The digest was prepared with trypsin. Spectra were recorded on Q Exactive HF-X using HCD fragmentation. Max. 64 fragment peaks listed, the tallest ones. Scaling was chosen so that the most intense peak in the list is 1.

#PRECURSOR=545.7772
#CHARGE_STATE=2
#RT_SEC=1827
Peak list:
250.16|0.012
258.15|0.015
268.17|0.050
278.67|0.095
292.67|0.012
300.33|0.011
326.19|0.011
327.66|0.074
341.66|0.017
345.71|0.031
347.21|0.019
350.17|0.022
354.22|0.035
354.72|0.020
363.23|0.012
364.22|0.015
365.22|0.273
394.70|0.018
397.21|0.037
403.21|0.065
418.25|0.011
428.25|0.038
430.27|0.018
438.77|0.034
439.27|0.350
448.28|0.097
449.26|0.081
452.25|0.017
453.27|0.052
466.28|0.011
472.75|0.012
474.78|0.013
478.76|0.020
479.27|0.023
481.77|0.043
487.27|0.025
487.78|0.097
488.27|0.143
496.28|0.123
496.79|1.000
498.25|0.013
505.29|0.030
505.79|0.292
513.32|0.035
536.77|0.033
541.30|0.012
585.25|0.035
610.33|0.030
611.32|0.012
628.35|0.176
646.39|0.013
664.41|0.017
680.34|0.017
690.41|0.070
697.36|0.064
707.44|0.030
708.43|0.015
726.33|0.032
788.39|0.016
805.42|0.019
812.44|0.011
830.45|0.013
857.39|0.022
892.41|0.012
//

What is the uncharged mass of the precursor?
Taking the proton mass 1.00728 off the m/z and then multiplying by 2 gives 1089.540 Da.

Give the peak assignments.
y_2-18 = 250.16; a_3 = 258.15; y_2 = 268.17; y_3-18 = 347.21; y_6-98(2+) = 354.22; y_3 = 365.22; y_6-17(2+) = 394.70; y_6(2+) = 403.21; y_8-98(2+) = 439.27; precursor-98(2+) = 496.79; precursor-18(2+) = 536.77; b_6-98 = 628.35; y_6-98 = 707.44; b_6 = 726.33; y_6-17 = 788.39; y_6 = 805.42; b_8-98 = 812.44; b_8-18 = 892.41

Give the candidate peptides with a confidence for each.
DGLPR(+6)T(ph)PSR(+6)
How sure: secure

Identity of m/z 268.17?
m/z 268.17 = y_2; the last 2 residues (SR), charge 1+.

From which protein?
Serine/arginine repetitive matrix protein 2 (SRRM2, Q9UQ35), residues 1429 to 1437.

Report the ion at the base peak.
The peak at m/z 496.79 is precursor-98(2+): the whole peptide after loss of phosphoric acid.